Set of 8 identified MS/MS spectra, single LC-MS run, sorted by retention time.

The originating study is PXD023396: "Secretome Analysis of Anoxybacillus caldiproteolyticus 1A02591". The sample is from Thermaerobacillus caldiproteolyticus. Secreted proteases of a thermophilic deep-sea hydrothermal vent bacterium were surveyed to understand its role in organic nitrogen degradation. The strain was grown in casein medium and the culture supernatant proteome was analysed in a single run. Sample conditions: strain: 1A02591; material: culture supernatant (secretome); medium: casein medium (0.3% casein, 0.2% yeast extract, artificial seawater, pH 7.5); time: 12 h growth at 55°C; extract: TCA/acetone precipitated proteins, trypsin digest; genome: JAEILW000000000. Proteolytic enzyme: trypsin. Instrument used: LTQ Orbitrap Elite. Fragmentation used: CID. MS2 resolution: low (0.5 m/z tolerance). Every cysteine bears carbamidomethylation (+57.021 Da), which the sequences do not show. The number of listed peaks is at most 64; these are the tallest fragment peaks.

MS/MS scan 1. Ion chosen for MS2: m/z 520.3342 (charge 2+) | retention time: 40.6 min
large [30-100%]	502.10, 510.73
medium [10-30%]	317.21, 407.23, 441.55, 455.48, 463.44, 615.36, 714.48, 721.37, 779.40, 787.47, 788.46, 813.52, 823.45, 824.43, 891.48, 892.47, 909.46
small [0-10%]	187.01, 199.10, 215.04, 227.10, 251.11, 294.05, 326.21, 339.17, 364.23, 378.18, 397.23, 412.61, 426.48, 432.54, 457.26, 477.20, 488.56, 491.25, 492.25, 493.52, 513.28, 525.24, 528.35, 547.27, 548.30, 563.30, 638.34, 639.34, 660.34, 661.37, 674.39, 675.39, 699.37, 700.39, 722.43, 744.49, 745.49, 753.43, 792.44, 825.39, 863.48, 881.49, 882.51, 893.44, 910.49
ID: IIVVSAPGKR (99%)
Annotation: y4 457.26, y5 528.35, y6 615.36, y7 714.48, y8 813.52, b2 227.10, b3 326.21, a2 199.10, a4 397.23, b4-H2O or y8 2+ 407.23

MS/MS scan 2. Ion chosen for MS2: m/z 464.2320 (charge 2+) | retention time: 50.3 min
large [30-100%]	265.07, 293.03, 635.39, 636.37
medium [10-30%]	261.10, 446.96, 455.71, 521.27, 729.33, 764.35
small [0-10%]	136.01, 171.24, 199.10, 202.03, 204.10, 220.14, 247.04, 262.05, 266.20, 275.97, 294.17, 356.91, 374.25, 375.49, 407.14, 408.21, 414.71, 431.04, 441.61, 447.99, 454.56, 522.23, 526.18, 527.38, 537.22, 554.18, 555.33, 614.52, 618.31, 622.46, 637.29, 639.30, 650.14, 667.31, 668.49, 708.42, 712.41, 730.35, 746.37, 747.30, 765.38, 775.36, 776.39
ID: YENFIGGK (99%)
Annotation: y3 261.10, y4 374.25, y5 521.27, y6 635.39, y7 764.35, b2 293.03, b3 407.14, b4 554.18, b5 667.31, a2 265.07, a4 526.18, b3 iso1 408.21, y5 iso1 522.23, b4 iso1 555.33, y6 iso1 636.37, b5 iso1 668.49, y7 iso1 765.38

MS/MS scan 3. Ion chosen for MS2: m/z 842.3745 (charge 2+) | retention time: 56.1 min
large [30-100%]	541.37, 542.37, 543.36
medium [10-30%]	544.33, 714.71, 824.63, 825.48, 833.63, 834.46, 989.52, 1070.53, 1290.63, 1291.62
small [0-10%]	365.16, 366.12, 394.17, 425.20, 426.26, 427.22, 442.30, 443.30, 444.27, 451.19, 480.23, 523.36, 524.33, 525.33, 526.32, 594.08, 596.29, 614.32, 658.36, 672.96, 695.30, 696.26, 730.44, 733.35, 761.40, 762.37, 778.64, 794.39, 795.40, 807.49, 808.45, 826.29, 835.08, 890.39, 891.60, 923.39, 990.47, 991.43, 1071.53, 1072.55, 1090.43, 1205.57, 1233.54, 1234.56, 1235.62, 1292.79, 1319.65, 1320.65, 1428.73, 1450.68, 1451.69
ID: GAGAHGYFEVTNDMSK (99%)
Annotation: y3 365.16, y4 480.23, y6 695.30, y7 794.39, y8 923.39, y9 1070.53, y10 1233.54, y11 1290.63, y12 2+ 714.71, y14 2+ 778.64, b5 394.17, b6 451.19, b7 614.32, b8 761.40, b9 890.39, b10 989.52, b11 1090.43, b13 1319.65, b14 1450.68, b7-H2O 596.29, a8 733.35, precursor-H2O 2+ 833.63, y6 iso1 696.26, b8 iso1 762.37, y7 iso1 795.40, b10 iso1 990.47, y9 iso1 1071.53, y10 iso1 1234.56, y11 iso1 1291.62, b13 iso1 1320.65, b14 iso1 1451.69

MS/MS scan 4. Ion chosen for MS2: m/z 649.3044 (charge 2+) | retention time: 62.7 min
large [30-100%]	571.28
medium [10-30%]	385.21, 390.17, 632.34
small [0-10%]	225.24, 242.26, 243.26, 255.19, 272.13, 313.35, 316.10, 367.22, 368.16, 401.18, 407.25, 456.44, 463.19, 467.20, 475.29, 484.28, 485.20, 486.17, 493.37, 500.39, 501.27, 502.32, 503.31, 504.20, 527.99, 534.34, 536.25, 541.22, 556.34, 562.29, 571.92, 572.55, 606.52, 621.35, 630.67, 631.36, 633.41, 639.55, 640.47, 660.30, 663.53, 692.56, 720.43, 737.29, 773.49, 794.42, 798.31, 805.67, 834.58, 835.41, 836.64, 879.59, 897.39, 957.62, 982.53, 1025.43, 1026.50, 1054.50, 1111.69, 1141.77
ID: GVPSYGMICSAR (99%)
Annotation: y4 493.37, y5 606.52, y7 794.42, y8 957.62, y10 2+ 571.28, b5 504.20, y6-NH3 720.43, y9-H2O 1026.50, a4 313.35, precursor-H2O 2+ 640.47

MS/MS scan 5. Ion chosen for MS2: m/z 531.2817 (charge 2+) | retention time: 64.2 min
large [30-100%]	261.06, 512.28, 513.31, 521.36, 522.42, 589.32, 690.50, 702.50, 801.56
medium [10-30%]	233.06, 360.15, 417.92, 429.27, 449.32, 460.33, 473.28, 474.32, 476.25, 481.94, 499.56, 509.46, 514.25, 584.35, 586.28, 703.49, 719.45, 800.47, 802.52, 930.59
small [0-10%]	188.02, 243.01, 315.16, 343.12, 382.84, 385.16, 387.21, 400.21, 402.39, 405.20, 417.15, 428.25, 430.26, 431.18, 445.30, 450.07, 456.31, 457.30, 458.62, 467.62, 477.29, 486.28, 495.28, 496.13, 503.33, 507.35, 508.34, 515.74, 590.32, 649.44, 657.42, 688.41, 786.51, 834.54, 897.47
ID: MEVLIAEEK (99%)
Annotation: y3 405.20, y4 476.25, y5 589.32, y6 702.50, y7 801.56, y8 930.59, b2 261.06, b3 360.15, b4 473.28, b5 586.28, b6 657.42, b7 786.51, y3-H2O 387.21, b2-H2O 243.01, b8-H2O 897.47, a2 233.06, a4 445.30, precursor-H2O 2+ 522.42, y4 iso1 477.29, y5 iso1 590.32, y6 iso1 703.49, y7 iso1 802.52

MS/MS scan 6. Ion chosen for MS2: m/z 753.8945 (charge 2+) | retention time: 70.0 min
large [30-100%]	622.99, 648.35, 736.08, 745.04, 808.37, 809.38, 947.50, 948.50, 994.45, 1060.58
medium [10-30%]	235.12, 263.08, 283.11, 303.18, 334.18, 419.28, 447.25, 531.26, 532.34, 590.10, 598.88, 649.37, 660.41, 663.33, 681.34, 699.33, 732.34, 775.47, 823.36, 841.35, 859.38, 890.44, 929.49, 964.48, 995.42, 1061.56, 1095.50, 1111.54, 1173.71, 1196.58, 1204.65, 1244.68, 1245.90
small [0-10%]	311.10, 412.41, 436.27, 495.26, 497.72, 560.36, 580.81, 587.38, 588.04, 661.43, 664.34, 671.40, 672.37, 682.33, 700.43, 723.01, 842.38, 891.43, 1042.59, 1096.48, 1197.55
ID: YVAILGDDELDRK (99%)
Annotation: y2 303.18, y4 531.26, y5 660.41, y6 775.47, y7 890.44, y8 947.50, y9 1060.58, y10 1173.71, y10 2+ 587.38, y11 1244.68, y11 2+ 622.99, b2 263.08, b3 334.18, b4 447.25, b5 560.36, b7 732.34, b11 1204.65, y8-H2O 929.49, y9-H2O 1042.59, a2 235.12, a4 419.28, precursor-H2O 2+ 745.04, y5 iso1 661.43, y7 iso1 891.43, y8 iso1 948.50, y9 iso1 1061.56

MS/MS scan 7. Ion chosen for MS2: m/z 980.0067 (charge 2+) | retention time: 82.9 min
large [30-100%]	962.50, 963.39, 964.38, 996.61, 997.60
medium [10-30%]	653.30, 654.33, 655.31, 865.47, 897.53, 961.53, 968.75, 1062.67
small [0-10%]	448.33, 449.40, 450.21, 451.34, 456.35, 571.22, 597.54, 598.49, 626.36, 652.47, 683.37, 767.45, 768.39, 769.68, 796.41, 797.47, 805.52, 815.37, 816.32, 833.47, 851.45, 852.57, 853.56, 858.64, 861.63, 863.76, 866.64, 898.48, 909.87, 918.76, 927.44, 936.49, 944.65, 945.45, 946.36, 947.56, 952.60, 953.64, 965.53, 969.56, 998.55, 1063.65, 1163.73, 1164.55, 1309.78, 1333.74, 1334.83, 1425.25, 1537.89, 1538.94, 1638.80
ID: RVAEGLGLTVPSEDLTTNS (99%)
Annotation: y9 963.39, y10 1062.67, y13 1333.74, b4 456.35, b6 626.36, b7 683.37, b8 796.41, b9 897.53, b10 996.61, b13 1309.78, b15 1537.89, b16 1638.80, y9-H2O 945.45, y9-NH3 946.36, a6 598.49, a8 768.39, b8 iso1 797.47, b9 iso1 898.48, y9 iso1 964.38, b10 iso1 997.60, y10 iso1 1063.65, y13 iso1 1334.83, b15 iso1 1538.94

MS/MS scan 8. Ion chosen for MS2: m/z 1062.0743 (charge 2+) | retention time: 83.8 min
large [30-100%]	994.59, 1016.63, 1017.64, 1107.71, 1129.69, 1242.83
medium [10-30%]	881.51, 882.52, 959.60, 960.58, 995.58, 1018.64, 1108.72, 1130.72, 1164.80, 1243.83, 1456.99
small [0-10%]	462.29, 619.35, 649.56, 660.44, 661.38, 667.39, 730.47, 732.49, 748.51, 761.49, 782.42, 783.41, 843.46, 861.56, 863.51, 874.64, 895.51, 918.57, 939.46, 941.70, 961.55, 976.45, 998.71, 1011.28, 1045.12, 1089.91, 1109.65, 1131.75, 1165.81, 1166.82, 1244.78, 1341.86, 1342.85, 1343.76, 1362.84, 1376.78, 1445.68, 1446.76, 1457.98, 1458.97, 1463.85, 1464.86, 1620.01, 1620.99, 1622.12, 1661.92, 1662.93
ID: VFEKYDVIIGPTTPTPAFK (99%)
Annotation: y4 462.29, y6 660.44, y7 761.49, y9 959.60, y10 1016.63, y11 1129.69, y12 1242.83, y13 1341.86, y14 1456.99, y15 1620.01, y16 2+ 874.64, b5 667.39, b6 782.42, b7 881.51, b8 994.59, b9 1107.71, b10 1164.80, b12 1362.84, b13 1463.85, b15 1661.92, y9-H2O 941.70, y10-H2O 998.71, b7-H2O 863.51, y6 iso1 661.38, b6 iso1 783.41, b7 iso1 882.52, y9 iso1 960.58, b8 iso1 995.58, y10 iso1 1017.64, b9 iso1 1108.72, y11 iso1 1130.72, b10 iso1 1165.81, y12 iso1 1243.83, y13 iso1 1342.85, y14 iso1 1457.98, b13 iso1 1464.86, y15 iso1 1620.99, b15 iso1 1662.93